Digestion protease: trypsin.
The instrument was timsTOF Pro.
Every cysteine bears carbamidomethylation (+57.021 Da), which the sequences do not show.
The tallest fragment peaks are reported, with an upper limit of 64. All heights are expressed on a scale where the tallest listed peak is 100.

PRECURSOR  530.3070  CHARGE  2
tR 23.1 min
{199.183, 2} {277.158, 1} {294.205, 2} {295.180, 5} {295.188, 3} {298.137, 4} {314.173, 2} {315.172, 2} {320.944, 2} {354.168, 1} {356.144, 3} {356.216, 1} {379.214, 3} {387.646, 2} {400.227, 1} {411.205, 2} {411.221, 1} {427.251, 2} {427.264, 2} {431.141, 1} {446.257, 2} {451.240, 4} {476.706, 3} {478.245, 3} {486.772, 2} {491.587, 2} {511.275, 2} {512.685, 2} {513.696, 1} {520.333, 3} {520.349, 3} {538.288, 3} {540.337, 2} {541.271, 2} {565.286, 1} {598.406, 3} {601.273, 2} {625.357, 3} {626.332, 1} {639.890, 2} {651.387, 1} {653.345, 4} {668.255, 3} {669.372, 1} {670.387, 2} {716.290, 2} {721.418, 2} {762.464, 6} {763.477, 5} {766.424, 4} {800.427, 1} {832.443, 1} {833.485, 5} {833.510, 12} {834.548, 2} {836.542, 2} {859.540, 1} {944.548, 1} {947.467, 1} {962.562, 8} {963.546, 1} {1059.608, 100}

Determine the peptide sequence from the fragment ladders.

The precursor at m/z 530.3070, charge 2+, has a neutral mass of 1058.599 Da.

y ladder (C-terminus first), start = water + proton (19.018):
y(n) 520.349: +501.331 = an unread stretch
y(n) 762.464: +242.115 = maybe E + L/I, or N + Q; order not shown
y(n) 833.510: +71.046 = A
y(n) 962.562: +129.052 = E
From the end of the y ladder to the whole peptide (MH+): 97.04 = P

Here is the b series, read from the N-terminus and starting from a proton (1.007):
b(n) 298.137: +297.130 = an unread stretch
b(n) 411.221: +113.084 = L/I
b(n) 653.345: +242.124 = maybe E + L/I, or K + N; order not shown
b(n) 766.424: +113.079 = L/I
MH+ - H2O - last b ion: 275.17 = maybe F + K; order not shown

b 411.221 plus y 520.349 differs from the neutral mass plus two protons by 129.04 = E
b 653.345 plus y 520.349 differs from the neutral mass plus two protons by 113.08 = L/I

Combined: PEALELL<275.17>. These steps give only the mass of each gap. L is written for L/I.

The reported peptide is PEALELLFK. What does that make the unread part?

275.17 = FK (calculated 275.163)
The peptide's calculated mass is 1058.601 Da.

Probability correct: 99%
Peak annotations: 520.35 = y4, 762.46 = y6, 833.51 = y7, 962.56 = y8, 298.14 = b3, 411.22 = b4, 653.35 = b6, 766.42 = b7, 277.16 = y2-NH3, 944.55 = y8-H2O